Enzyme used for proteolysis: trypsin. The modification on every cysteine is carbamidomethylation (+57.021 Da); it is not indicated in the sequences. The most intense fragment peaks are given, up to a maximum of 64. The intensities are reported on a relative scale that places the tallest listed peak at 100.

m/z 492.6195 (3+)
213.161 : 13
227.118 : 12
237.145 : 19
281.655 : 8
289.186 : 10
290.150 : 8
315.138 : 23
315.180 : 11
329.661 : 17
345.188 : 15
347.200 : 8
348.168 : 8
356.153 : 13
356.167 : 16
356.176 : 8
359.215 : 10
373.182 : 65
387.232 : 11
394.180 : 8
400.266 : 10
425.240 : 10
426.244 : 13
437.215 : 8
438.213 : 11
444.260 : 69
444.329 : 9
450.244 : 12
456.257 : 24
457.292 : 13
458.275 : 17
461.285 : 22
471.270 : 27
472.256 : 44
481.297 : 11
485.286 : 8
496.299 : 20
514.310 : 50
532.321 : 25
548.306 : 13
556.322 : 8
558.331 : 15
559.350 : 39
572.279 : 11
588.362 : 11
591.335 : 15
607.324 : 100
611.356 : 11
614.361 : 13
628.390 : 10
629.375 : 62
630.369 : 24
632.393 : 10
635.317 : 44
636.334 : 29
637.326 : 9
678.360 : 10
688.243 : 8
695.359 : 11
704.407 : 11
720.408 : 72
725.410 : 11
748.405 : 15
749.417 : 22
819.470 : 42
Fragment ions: y3 = 400.266, y4 = 457.292, y5 = 558.331, y6 = 629.375, b3 = 373.182, b4 = 472.256, b5 = 635.317, b6 = 748.405, y6-H2O = 611.356, b2-NH3 = 227.118, b3-NH3 = 356.153, a3 = 345.188, a4 = 444.260, a5 = 607.324, a6 = 720.408, int(TGR) = 315.180
Peptide call: SREVYIVATGRKP (secure, 99%)
Modifications: none | Elemental formula: C65H110N20O19 | Cleavages seen: 8 of 12 | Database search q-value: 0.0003 | Measured neutral mass: 1474.837 Da | Order not fixed by the main ion series: S1-E3, R11-P13